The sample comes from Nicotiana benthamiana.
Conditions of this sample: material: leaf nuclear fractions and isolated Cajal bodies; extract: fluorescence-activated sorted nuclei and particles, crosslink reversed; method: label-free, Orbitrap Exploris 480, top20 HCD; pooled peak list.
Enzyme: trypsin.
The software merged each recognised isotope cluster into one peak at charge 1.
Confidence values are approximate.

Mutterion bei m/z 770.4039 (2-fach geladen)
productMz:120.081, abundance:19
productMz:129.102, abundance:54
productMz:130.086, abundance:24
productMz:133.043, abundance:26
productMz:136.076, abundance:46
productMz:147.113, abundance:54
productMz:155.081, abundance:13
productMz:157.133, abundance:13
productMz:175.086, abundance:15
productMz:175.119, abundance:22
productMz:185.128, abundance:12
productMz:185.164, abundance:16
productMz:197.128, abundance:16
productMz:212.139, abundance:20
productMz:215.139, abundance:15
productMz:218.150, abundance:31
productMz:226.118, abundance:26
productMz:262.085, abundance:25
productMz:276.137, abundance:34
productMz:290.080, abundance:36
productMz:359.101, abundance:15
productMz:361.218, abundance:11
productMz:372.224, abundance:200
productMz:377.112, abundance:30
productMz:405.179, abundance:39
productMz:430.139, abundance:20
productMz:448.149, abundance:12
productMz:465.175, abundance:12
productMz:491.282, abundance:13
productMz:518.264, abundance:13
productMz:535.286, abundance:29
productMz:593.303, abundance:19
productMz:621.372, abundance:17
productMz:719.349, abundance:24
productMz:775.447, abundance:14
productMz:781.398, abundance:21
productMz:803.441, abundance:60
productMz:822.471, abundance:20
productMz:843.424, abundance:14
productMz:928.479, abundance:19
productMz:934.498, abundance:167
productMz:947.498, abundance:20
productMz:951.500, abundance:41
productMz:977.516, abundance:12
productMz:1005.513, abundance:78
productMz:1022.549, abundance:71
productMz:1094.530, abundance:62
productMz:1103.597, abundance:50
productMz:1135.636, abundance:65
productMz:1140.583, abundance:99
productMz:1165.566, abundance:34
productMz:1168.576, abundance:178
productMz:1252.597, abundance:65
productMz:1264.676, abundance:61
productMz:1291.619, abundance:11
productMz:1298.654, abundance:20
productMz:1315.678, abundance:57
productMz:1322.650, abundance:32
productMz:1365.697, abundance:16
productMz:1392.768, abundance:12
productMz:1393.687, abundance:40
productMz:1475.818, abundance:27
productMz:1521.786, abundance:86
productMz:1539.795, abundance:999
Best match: M[Oxidation]KEIAEAFLGSTVK - good
Mods: oxidation on M1
Monoisotopic mass: 1538.8014 Da
Mass error: -5.3 ppm
Backbone bonds with an ion: 7 of 13
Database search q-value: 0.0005
Measured neutral mass: 1538.793 Da
Residues the ladder does not order: A5-E6, A7-L9, G10-V13
Peak annotations:
  120.081 imm. F
  129.102 y1-18
  130.086 y1-17
  147.113 y1
  212.139 b2-64
  276.137 b2
  405.179 b3
  491.282 y5
  518.264 b4
  822.471 y8
  1022.549 y10
  1135.636 y11
  1264.676 y12
  1392.768 y13